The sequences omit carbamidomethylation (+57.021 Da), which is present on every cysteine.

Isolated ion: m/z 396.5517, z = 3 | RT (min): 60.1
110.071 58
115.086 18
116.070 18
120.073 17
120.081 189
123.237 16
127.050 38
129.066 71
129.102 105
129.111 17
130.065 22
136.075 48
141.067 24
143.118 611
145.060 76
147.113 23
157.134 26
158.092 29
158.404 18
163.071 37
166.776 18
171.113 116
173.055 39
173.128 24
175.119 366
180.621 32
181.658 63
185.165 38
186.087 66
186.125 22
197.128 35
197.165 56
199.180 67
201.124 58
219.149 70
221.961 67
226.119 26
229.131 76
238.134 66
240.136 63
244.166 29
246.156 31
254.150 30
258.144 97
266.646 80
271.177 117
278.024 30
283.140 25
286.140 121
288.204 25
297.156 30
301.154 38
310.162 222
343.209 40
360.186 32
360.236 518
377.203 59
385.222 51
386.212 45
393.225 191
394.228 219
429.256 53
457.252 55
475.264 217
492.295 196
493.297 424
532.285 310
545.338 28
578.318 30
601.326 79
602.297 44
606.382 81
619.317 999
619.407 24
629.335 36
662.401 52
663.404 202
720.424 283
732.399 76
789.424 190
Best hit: DGLLGISGN(+0.98)GKR
Confidence: firm, 99%
PTMs: deamidation on N9
Theoretical neutral mass: 1186.6306 Da
Precursor mass error: +2.2 ppm
Backbone bonds with an ion: 9 of 11
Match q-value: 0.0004
Taxon: Mycobacterium tuberculosis
Precursor neutral mass: 1186.633 Da
Order not fixed by the main ion series: D1-G2, G10-K11
Fragment ions: 143.118 (internal-GL-CO), 145.060 (a2), 158.092 (y1-NH3), 171.113 (internal-GL), 173.055 (b2), 173.128 (internal-IS-CO), 175.119 (y1), 180.621 (y3^2), 186.125 (internal-GK), 201.124 (internal-IS), 238.134 (y4^2), 258.144 (a3), 266.646 (y5^2), 286.140 (b3), 301.154 (y6-H2O^2), 310.162 (y6^2), 343.209 (y3-NH3), 360.236 (y3), 386.212 (y8-H2O^2), 457.252 (y4-H2O), 475.264 (y4), 532.285 (y5), 602.297 (y6-NH3), 619.317 (y6), 732.399 (y7), 789.424 (y8)

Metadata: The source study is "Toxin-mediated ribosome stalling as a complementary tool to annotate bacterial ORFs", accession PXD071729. Source organism: Mycobacterium tuberculosis H37Rv. Proteolysis: trypsin. Spectra were acquired on Orbitrap Eclipse.